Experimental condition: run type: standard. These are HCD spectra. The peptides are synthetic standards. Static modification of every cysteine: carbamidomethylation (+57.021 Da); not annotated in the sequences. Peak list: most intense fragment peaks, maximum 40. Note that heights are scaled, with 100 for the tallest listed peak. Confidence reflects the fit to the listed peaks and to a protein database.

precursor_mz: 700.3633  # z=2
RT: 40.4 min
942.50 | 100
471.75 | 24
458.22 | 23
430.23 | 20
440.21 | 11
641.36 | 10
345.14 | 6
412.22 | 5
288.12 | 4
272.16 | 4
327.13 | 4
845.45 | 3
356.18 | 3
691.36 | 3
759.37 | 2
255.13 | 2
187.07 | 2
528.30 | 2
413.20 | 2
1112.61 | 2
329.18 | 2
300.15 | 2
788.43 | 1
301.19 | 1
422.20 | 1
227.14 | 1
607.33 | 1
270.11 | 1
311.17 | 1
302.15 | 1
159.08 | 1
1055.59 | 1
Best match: GETGLPGFPGSVGPK [high]
Modified residues: none; Monoisotopic mass: 1398.7143 Da; Observed mass: 1398.712 Da
Explained peaks:
301.19 y3
641.36 y7
788.43 y8
845.45 y9
942.50 y10
471.75 y10^2
1055.59 y11
528.30 y11^2
1112.61 y12
607.33 y13^2
187.07 b2
288.12 b3
345.14 b4
458.22 b5
759.37 b8
227.14 y2-NH3
270.11 b3-H2O
327.13 b4-H2O
440.21 b5-H2O
159.08 a2
430.23 a5
691.36 p-H2O^2
272.16 internal TGL
302.15 internal PGF